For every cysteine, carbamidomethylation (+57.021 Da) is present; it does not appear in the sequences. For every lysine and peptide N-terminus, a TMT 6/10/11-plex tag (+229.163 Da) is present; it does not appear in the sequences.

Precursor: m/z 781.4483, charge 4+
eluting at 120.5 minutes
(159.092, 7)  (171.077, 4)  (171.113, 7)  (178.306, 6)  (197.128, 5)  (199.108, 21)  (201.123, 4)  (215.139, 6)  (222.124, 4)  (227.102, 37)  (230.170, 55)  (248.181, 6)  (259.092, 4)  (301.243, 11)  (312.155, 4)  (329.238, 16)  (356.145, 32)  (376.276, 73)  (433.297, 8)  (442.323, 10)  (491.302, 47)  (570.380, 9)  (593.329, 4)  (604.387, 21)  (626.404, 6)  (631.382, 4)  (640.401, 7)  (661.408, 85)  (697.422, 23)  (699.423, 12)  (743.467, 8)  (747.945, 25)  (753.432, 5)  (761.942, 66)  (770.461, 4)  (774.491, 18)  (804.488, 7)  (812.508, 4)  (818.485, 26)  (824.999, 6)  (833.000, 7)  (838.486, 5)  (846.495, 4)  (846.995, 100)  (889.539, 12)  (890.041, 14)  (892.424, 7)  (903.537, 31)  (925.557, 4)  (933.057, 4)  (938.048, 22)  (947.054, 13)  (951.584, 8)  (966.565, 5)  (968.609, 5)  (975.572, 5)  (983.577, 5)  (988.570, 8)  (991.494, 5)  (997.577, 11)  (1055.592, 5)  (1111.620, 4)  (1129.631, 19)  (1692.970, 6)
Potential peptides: {"VIQELRPTLNELGISTPEELGLDK": 0.99}
Modifications: only the fixed ones | Monoisotopic mass: 3121.7640 Da | Precursor error: +0.0 ppm | Explained intensity: 82% | Protein: Cytochrome c oxidase subunit 5A, mitochondrial (Cox5a, P12787) | Residues: 122-145 | Stretches of unproven order: P7-L9, I14-S15, P17-E18
Labelled peaks: 376.276 = y1; 491.302 = y2; 604.387 = y3; 661.408 = y4; 774.491 = y5; 903.537 = y6; 1129.631 = y8; 329.238 = b1; 442.323 = b2; 570.380 = b3; 699.423 = b4; 812.508 = b5; 968.609 = b6; 640.401 = b9++; 697.422 = b10++; 761.942 = b11++; 818.485 = b12++; 1692.970 = b13; 846.995 = b13++; 947.054 = b15++; 997.577 = b16++; 1111.620 = y8-H2O; 951.584 = b6-NH3; 753.432 = b11-NH3++; 838.486 = b13-NH3++; 938.048 = b15-H2O++; 988.570 = b16-H2O++; 301.243 = a1; 171.113 = int(LG); 197.128 = int(TL-H2O); 199.108 = int(PT); 201.123 = int(IS); 215.139 = int(TL); 227.102 = int(PE); 259.092 = int(EE); 356.145 = int(PEE); 230.170 = tag ion

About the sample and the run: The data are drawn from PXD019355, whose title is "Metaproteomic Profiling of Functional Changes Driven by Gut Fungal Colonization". The sample was taken from Mus musculus. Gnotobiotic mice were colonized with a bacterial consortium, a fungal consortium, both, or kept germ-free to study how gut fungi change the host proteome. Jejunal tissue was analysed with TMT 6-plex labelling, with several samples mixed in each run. Conditions of this sample: material: jejunal tissue. The digesting enzyme was trypsin. Acquisition: HCD on Orbitrap Fusion Lumos.